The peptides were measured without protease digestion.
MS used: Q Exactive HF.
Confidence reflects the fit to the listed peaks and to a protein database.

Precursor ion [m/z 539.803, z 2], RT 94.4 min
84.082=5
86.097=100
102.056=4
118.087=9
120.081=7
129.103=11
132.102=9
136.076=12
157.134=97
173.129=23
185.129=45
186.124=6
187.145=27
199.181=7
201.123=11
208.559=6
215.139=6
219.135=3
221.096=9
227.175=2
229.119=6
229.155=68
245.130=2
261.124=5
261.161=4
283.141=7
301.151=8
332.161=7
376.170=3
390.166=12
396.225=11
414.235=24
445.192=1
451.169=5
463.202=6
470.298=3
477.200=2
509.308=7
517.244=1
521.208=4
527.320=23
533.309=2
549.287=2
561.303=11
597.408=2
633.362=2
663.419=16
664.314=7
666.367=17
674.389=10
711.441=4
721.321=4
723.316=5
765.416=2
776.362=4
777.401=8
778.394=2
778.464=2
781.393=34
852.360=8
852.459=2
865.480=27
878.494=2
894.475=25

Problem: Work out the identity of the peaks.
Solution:
immonium K-NH3 84.082
immonium L/I 86.097
y1 118.087
immonium F 120.081
a2 157.134
b2 185.129
int. GK 186.124
int. II-CO 199.181
int. ID-CO 201.123
y2 221.096
int. II 227.175
int. ID 229.119
int. IF 261.161
int. DGK 301.151
int. IDGK 414.235
y6 666.367
b7 711.441
y7 781.393
y8 894.475

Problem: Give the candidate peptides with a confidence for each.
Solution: AIIDGKIFCV (99%)

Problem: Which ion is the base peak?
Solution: m/z 86.097 is labelled immonium L/I, which refers to the immonium ion of leucine or isoleucine.

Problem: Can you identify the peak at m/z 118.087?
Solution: For m/z 118.087, the assignment is y1: the last residue (V), charge 1+.